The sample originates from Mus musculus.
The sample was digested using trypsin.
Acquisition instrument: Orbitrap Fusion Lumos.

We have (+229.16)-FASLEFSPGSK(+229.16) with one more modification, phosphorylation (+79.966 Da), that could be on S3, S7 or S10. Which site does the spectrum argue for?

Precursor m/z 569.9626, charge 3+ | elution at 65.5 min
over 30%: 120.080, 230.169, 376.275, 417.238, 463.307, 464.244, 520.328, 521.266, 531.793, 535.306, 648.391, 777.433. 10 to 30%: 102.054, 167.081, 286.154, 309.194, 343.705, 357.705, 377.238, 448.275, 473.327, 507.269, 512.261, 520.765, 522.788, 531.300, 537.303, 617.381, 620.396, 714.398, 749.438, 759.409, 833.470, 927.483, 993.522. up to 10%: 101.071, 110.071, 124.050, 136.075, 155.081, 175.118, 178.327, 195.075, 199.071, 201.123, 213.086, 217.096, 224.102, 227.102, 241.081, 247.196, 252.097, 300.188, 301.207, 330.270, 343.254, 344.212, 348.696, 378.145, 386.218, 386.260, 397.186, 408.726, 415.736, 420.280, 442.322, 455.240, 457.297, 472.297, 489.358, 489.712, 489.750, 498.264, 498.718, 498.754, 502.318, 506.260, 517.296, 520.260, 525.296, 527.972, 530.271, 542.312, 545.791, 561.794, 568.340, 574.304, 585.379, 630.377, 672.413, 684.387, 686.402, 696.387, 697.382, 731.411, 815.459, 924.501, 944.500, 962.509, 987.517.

Supporting ion data: y4++ at 309.194, y2+ at 463.307 and y3+ at 520.328. Fit: S7, not S10. The assignment to S7 agrees with b3+ at 535.306, b4+ at 648.391 and b5+ at 777.433, while the assignment to S3 does not. Assigned site S7: (+229.16)-FASLEFS(+79.97)PGSK(+229.16).

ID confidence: near certain
What each peak is: 102.054 -> imm E, 120.080 -> imm F, 155.081 -> PG internal, 201.123 -> SL internal, 230.169 -> tag ion, 300.188 -> y4-H2O++, 309.194 -> y4++, 343.705 -> y5-H3PO4++, 376.275 -> y1+, 377.238 -> b1+, 417.238 -> y6-H3PO4++, 420.280 -> a2+, 448.275 -> b2+, 463.307 -> y2+, 502.318 -> y3-H2O+, 517.296 -> b3-H2O+, 520.328 -> y3+, 535.306 -> b3+, 537.303 -> p-H3PO4+++, 617.381 -> y4+, 620.396 -> a4+, 630.377 -> b4-H2O+, 648.391 -> b4+, 686.402 -> y5-H3PO4+, 749.438 -> a5+, 777.433 -> b5+, 833.470 -> y6-H3PO4+, 924.501 -> b6+, 962.509 -> y7-H3PO4+, 993.522 -> b7-H3PO4+